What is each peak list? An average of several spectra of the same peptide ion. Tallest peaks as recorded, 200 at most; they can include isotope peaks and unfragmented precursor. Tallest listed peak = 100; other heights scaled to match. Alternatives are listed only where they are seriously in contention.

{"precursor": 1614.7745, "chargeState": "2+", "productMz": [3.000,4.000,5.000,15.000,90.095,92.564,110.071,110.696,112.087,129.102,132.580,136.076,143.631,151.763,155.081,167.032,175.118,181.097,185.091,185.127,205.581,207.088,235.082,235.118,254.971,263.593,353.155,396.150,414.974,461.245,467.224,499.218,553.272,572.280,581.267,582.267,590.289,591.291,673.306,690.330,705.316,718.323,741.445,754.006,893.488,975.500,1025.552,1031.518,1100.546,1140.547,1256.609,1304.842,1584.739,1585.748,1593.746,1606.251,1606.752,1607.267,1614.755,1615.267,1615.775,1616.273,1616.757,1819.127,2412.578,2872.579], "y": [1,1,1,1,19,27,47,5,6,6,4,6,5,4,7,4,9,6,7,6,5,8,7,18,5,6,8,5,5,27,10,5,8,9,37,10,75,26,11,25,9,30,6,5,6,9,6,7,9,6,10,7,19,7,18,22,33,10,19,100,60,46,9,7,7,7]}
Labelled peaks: 175.118: y1 +R, 461.245: y5, 590.289: y6 +E, 705.316: y7 +D, 467.224: b4, 581.267: b5 +N, 718.323: b6 +H, 1100.546: b10, 572.280: y6-18, 553.272: a5, 690.330: a6, 1606.251: precursor-17^2, 1614.755: precursor^2, 155.081: internal PG, 185.091: internal SP, 185.127: internal AI, 235.118: internal HP, 353.155: internal THN, 110.071: Imm-H, 112.087: Imm-R-17, 582.267: b5 iso1, 591.291: y6 iso1, 1606.752: precursor-17^2 iso1, 1607.267: precursor-17^2 iso2
Peptide: VETHNHPTAISPWPGAATGSGGEIRDEGATGR, probable, 90%
PTMs: none
Bond coverage: 8 of 31
Protein: Phosphoribosylformylglycinamidine synthase (purL, P15254)
Residues whose order the peaks leave open: V1-H4, P7-I10, S11-R25, G28-G31

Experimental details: The specimen is from Escherichia coli. How were the ions fragmented? By HCD.